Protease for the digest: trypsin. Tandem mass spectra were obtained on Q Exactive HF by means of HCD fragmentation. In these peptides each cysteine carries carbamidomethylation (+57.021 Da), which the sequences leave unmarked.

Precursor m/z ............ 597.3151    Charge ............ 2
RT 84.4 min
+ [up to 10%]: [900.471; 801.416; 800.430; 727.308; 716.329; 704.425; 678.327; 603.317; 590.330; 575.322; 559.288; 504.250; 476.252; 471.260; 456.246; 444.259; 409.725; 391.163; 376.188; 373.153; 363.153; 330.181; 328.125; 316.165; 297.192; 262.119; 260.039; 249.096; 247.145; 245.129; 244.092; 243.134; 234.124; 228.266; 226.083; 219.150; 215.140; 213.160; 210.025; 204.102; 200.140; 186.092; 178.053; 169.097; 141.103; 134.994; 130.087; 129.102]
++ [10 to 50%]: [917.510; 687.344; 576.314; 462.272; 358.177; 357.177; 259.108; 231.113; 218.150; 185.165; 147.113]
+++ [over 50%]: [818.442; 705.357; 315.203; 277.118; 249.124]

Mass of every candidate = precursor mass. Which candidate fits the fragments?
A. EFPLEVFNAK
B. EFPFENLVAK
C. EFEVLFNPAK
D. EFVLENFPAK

D, peptide EFVLENFPAK.

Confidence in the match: 99%
Peak identities: 249.12 (a2); 315.20 (y3); 818.44 (y7); 705.36 (y6); 277.12 (b2); 917.51 (y8); 576.31 (y5); 462.27 (y4); 147.11 (y1); 259.11 (b2-H2O); 358.18 (b3-H2O); 185.17 (int VL-CO); 357.18 (int LEN); 687.34 (y6-H2O); 218.15 (y2); 219.15 (int FV-CO); 243.13 (int LE); 129.10 (y1-H2O); 297.19 (y3-H2O); 376.19 (b3); 244.09 (int EN); 213.16 (int VL); 169.10 (int PA); 215.14 (int LE-CO); 130.09 (y1-NH3); 391.16 (int ENF); 801.42 (y7-NH3); 234.12 (int NF-CO); 247.15 (int FV); 141.10 (int PA-CO); 262.12 (int NF); 444.26 (y4-H2O); 456.25 (int VLEN); 226.08 (int EN-H2O); 559.29 (y5-NH3); 373.15 (int ENF-H2O); 471.26 (b4-H2O); 245.13 (int FP); 316.17 (int FPA); 800.43 (y7-H2O); 409.73 (y7(2+)); 200.14 (y2-H2O)